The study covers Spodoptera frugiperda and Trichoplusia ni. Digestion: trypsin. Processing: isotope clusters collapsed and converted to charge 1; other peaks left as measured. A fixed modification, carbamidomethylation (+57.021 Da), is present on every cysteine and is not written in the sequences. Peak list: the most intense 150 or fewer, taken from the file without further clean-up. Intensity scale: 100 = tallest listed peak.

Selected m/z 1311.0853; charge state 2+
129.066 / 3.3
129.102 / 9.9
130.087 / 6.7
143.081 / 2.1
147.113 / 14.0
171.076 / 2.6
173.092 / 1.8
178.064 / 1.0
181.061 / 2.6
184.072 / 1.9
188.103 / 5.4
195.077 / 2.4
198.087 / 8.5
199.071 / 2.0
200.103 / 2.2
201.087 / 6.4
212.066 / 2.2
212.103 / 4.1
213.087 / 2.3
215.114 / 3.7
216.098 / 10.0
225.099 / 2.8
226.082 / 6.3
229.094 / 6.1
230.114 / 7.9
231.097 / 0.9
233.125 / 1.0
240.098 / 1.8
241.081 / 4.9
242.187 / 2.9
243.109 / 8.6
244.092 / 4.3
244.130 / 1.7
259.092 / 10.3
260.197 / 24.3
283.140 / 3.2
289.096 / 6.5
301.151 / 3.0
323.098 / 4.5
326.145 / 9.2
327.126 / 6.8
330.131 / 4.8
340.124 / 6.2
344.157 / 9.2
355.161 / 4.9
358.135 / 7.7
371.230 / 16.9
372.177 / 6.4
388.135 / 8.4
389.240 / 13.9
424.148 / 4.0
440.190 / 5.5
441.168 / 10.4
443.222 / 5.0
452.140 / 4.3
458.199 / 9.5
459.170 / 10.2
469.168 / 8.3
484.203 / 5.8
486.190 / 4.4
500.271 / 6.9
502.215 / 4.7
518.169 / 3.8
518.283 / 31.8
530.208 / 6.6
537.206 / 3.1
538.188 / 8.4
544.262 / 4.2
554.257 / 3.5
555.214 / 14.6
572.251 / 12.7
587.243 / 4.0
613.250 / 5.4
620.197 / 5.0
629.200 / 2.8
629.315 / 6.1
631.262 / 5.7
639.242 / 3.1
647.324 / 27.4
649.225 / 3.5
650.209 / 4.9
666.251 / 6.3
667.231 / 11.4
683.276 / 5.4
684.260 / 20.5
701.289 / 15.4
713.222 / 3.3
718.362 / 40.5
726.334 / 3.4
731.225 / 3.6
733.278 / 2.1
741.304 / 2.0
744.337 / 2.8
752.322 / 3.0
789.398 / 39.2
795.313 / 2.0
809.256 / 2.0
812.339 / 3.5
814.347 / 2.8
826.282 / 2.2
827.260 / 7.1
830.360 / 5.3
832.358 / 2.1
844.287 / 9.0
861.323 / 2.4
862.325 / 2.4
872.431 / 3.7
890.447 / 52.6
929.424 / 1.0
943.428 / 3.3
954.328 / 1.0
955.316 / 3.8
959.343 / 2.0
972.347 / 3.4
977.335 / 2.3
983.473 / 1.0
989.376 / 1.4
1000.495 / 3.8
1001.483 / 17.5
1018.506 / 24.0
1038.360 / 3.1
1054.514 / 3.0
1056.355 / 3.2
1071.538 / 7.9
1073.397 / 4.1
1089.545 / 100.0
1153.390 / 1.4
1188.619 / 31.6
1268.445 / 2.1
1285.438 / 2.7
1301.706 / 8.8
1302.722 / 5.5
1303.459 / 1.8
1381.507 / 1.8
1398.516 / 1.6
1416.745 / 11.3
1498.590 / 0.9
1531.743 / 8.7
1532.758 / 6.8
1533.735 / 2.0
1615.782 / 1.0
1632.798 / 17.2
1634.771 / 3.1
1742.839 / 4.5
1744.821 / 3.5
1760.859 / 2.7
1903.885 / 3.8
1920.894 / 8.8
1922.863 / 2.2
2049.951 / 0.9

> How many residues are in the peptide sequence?
It has 23 residues.

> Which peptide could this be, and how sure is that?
{"NTQNNECQTDDLVAQTAAEEEIK": "secure"}

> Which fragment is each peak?
129.102 -> y1-H2O, 130.087 -> y1-NH3, 143.081 -> internal-AA, 147.113 -> y1, 173.092 -> internal-TA, 188.103 -> a2, 198.087 -> b2-H2O, 199.071 -> b2-NH3, 200.103 -> internal-AQ, 201.087 -> internal-AE, 212.103 -> internal-TQ-H2O, 215.114 -> internal-QN-CO, 216.098 -> b2, 226.082 -> internal-NE-H2O, 229.094 -> internal-NN, 230.114 -> internal-TQ, 231.097 -> internal-EE-CO, 241.081 -> internal-EE-H2O, 242.187 -> y2-H2O, 243.109 -> internal-QN, 244.092 -> internal-NE, 244.130 -> internal-TAA, 259.092 -> internal-EE, 260.197 -> y2, 283.140 -> internal-AQT-H2O, 289.096 -> internal-CQ, 301.151 -> internal-AQT, 326.145 -> b3-H2O, 330.131 -> internal-AEE, 340.124 -> internal-NNE-H2O, 344.157 -> b3, 358.135 -> internal-NNE, 371.230 -> y3-H2O, 372.177 -> internal-EEI, 388.135 -> internal-EEE, 389.240 -> y3, 440.190 -> b4-H2O, 441.168 -> b4-NH3, 458.199 -> b4, 459.170 -> internal-AEEE, 500.271 -> y4-H2O, 518.169 -> internal-NNEC, 518.283 -> y4, 555.214 -> b5-NH3, 629.315 -> y5-H2O, 647.324 -> y5, 683.276 -> b6-H2O, 684.260 -> b6-NH3, 701.289 -> b6, 718.362 -> y6, 789.398 -> y7, 844.287 -> b7-NH3, 861.323 -> b7, 862.325 -> b7 13C, 872.431 -> y8-H2O, 890.447 -> y8, 972.347 -> b8-NH3, 989.376 -> b8, 1000.495 -> y9-H2O, 1001.483 -> y9-NH3, 1018.506 -> y9, 1071.538 -> y10-H2O, 1073.397 -> b9-NH3, 1089.545 -> y10, 1188.619 -> y11, 1301.706 -> y12, 1303.459 -> b11-NH3, 1531.743 -> y14, 1532.758 -> y14 13C, 1615.782 -> y15-NH3, 1632.798 -> y15, 1742.839 -> y16-H2O, 1760.859 -> y16, 1920.894 -> y17

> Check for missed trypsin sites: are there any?
No, none.

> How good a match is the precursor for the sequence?
Since the calculated m/z is 1311.0852, the error works out to +0.1 ppm.

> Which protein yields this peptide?
Golgin subfamily A member 4 (LOC118262310, A0A9R0EEZ8, Spodoptera frugiperda), residues 1119 to 1141.

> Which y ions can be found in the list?
y1, y2, y3, y4, y5, y6, y7, y8, y9, y10, y11, y12, y14, y15, y16 and y17.